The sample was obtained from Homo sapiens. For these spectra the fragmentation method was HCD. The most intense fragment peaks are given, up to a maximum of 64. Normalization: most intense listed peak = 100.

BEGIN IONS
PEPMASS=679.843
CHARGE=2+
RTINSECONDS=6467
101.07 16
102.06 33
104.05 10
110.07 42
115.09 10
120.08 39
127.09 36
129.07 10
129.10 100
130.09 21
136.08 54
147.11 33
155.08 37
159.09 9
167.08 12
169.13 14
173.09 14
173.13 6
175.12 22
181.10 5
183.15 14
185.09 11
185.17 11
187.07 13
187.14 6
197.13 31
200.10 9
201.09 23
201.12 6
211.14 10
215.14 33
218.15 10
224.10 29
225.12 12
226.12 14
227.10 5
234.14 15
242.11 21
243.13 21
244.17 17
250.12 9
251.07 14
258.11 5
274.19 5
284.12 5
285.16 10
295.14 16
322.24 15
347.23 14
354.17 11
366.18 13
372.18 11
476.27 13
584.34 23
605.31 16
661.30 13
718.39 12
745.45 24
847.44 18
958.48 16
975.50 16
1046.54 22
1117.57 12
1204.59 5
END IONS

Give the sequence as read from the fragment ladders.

Precursor at m/z 679.843 and 2+, hence neutral mass 1357.671 Da.

The y ions, taken from the C-terminus, build up from water plus a proton (19.018):
y1 147.11: +128.09 = K
y2 234.14: +87.03 = S
y3 347.23: +113.09 = L/I
y4 476.27: +129.04 = E
y5 605.31: +129.04 = E
y6 718.39: +113.08 = L/I
y7 847.44: +129.05 = E
y8 975.50: +128.06 = Q
y9 1046.54: +71.04 = A
y10 1117.57: +71.03 = A
The whole peptide (MH+) lies 241.11 above the last y ion, matching unidentified residues

b series, N-terminal end first, starting from the mass of a proton (1.007):
b2 155.08: +154.07 = a gap that could be G + P
b3 242.11: +87.03 = S

What the steps support is {154.07}SAAQELEELSK; they leave the rest open. Mass does not tell L from I, so L stands for either.

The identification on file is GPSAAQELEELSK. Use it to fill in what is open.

Gap 154.07 -> GP (154.074)
Total: 1357.673 Da calculated, 1357.671 Da from the precursor.

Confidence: very high, 99%
Annotated peaks:
- 101.07: imm(Q)
- 102.06: imm(E)
- 127.09: a(2)
- 129.10: y(1)-H2O
- 130.09: y(1)-NH3
- 147.11: y(1)
- 155.08: b(2)
- 224.10: b(3)-H2O
- 234.14: y(2)
- 242.11: b(3)
- 295.14: b(4)-H2O
- 347.23: y(3)
- 354.17: int. ELE-H2O
- 366.18: b(5)-H2O
- 372.18: int. ELE
- 476.27: y(4)
- 605.31: y(5)
- 718.39: y(6)
- 847.44: y(7)
- 958.48: y(8)-NH3
- 975.50: y(8)
- 1046.54: y(9)
- 1117.57: y(10)